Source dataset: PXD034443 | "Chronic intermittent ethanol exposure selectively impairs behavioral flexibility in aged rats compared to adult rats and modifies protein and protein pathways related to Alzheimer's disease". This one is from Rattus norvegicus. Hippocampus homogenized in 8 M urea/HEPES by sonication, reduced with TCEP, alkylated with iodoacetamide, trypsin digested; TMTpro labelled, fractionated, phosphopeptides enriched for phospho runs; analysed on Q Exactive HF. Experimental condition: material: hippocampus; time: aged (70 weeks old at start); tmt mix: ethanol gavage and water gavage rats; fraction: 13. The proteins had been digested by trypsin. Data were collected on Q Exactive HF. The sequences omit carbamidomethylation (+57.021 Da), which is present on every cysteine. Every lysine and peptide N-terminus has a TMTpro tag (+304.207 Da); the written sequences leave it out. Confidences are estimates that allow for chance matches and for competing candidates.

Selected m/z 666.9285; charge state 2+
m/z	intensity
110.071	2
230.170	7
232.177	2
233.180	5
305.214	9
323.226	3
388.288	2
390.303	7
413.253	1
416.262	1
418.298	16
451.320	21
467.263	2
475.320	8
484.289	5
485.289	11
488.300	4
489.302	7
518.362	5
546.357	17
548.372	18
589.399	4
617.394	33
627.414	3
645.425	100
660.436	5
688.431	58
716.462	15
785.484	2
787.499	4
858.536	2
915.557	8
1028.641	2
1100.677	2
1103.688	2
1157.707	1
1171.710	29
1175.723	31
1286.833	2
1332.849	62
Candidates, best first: {"LGAAAPPK": 0.99}
PTMs: only the fixed ones; Calculated monoisotopic mass: 1331.8422 Da; Error: +0.2 ppm; Bonds covered: 7 of 7; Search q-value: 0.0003; Protein: Brefeldin A-inhibited guanine nucleotide-exchange protein 2 (Arfgef2, Q7TSU1); Protein positions: 52-59; Precursor neutral mass: 1331.842 Da; Order taken from the database: none
Fragment annotation:
110.071	2	n/a
230.170	7	n/a
232.177	2	n/a
233.180	5	n/a
305.214	9	cleaved tag
323.226	3	n/a
388.288	2	n/a
390.303	7	a1
413.253	1	n/a
416.262	1	n/a
418.298	16	b1
451.320	21	y1
467.263	2	n/a
475.320	8	b2
484.289	5	n/a
485.289	11	n/a
488.300	4	n/a
489.302	7	n/a
518.362	5	a3
546.357	17	b3
548.372	18	y2
589.399	4	a4
617.394	33	b4
627.414	3	y3-H2O
645.425	100	y3
660.436	5	a5
688.431	58	b5
716.462	15	y4
785.484	2	b6
787.499	4	y5
858.536	2	y6
915.557	8	y7
1028.641	2	n/a
1100.677	2	n/a
1103.688	2	n/a
1157.707	1	n/a
1171.710	29	n/a
1175.723	31	n/a
1286.833	2	n/a
1332.849	62	p